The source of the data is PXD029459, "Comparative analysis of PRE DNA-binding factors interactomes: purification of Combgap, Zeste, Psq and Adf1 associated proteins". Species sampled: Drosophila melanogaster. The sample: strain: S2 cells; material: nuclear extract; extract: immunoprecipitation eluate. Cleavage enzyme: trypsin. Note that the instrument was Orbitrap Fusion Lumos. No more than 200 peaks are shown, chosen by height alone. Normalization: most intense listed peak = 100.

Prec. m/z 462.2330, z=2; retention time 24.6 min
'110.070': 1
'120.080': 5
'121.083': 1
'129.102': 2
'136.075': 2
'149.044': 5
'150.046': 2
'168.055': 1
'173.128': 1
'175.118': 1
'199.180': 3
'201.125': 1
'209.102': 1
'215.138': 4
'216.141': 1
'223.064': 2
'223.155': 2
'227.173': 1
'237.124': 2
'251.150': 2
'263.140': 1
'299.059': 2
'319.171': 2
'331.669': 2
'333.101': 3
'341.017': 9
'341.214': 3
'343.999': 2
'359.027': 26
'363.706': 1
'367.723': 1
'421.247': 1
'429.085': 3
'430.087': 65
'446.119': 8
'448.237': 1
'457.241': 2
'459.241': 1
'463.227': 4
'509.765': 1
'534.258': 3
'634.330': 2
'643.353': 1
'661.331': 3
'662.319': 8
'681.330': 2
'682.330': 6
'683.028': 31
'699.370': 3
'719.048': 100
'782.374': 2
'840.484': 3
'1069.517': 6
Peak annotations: y1 +R (175.12) | y3 +GS (319.17) | y5 +SQ (534.26) | y6 +F (681.33) | b6 (662.32) | a2 (215.14) | immonium F (120.08) | immonium F 13C (121.08) | a2 13C (216.14)
Possible sequences:
1. ELFSQGSR, probability 90%
Precursor error: +0.7 ppm
Explained intensity: 8%
Protein's organism: Drosophila melanogaster